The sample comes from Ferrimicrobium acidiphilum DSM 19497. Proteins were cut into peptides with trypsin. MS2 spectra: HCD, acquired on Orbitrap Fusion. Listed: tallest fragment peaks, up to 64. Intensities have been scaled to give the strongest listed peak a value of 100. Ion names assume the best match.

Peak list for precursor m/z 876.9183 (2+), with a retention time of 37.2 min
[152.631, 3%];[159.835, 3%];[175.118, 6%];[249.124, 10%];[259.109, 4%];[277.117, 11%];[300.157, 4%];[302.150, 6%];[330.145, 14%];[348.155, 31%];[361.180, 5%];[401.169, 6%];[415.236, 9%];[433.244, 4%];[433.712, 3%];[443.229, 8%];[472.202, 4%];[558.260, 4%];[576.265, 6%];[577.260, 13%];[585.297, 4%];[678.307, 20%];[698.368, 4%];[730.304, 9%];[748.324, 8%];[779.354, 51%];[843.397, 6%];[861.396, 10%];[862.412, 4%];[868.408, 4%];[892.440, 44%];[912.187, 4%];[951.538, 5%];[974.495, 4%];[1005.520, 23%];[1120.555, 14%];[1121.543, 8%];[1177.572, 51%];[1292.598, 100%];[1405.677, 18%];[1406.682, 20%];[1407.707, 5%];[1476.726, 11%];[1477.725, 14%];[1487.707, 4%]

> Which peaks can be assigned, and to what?
y1: 175.118
a2: 249.124
b2-H2O: 259.109
b2: 277.117
int(AID): 300.157
b3-H2O: 330.145
b3: 348.155
y3: 361.180
int(IDGD): 401.169
b4-H2O: 443.229
b5-H2O: 558.260
b5: 576.265
y5: 577.260
y6: 678.307
b7-H2O: 730.304
b7: 748.324
y7: 779.354
b8-H2O: 843.397
b8: 861.396
precursor-NH3(2+): 868.408
y8: 892.440
b9: 974.495
y9: 1005.520
y10: 1120.555
y11: 1177.572
y12: 1292.598
y13: 1405.677
y13 13C: 1406.682
y14: 1476.726
y14 13C: 1477.725

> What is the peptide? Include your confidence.
#1 EFAIDGDLLTTSEADR, firm

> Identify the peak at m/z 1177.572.
The signal at m/z 1177.572 is annotated y11: the last 11 residues (GDLLTTSEADR), charge 1+.